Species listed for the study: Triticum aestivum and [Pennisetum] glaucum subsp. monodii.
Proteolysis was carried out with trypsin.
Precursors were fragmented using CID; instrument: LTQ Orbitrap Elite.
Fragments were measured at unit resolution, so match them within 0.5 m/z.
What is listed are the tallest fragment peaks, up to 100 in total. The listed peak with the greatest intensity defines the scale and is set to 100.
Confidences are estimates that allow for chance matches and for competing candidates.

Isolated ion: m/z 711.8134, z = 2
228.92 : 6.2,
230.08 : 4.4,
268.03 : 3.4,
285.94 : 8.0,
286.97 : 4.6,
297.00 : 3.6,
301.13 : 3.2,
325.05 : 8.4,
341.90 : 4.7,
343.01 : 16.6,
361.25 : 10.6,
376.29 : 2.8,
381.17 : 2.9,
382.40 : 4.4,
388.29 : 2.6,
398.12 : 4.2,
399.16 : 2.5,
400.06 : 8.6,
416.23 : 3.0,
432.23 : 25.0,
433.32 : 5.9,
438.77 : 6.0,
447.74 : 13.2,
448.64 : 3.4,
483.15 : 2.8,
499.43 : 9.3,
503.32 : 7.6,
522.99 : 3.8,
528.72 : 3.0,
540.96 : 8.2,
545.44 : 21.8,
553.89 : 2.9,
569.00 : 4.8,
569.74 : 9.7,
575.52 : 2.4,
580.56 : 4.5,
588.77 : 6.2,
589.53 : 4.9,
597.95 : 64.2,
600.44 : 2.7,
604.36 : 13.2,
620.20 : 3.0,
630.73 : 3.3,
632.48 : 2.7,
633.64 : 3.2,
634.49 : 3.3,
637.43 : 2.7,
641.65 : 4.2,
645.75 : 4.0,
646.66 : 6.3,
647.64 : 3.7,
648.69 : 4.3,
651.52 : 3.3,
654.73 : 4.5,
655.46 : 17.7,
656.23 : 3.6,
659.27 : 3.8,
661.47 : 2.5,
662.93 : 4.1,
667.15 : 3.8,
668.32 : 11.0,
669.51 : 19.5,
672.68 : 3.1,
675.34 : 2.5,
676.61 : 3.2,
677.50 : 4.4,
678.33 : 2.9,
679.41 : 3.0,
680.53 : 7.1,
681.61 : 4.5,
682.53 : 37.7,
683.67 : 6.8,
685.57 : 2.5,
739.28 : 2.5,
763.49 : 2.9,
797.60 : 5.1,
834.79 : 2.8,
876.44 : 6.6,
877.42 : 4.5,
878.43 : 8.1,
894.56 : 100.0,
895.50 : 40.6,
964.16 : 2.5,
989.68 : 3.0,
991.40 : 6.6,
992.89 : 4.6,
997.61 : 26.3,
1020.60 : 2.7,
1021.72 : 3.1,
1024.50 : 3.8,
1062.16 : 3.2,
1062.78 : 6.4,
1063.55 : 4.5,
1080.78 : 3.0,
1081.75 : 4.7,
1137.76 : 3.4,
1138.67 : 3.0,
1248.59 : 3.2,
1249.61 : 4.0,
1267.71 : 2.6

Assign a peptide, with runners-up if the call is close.
[Acetyl]-ADGGGEPDHLAGER (confidence 0.99)

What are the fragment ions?
b3-H2O at 268.03, b4-H2O at 325.05, b4 at 343.01, y3 at 361.25, b5 at 400.06, y4 at 432.23, y4 isotope at 433.32, y8++ at 447.74, y10++ at 540.96, y5 at 545.44, y11++ at 569.74, y12++ at 597.95, y13++ at 655.46, y6 at 682.53, y6 isotope at 683.67, y8-H2O at 876.44, b9 at 878.43, y8 at 894.56, y8 isotope at 895.50, b10 at 991.40, b13 at 1248.59

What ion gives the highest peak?
m/z 894.56, ion y8, the last 8 residues (PDHLAGER), charge 1+.

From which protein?
Acyl-coenzyme A oxidase (CFC21_106354, A0A9R1ME11, Triticum aestivum), residues 3 to 16; number of other genes with the same peptide: 1.

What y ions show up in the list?
y3, y4, y5, y6, y8, y10, y11, y12 and y13.

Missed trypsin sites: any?
Zero missed sites.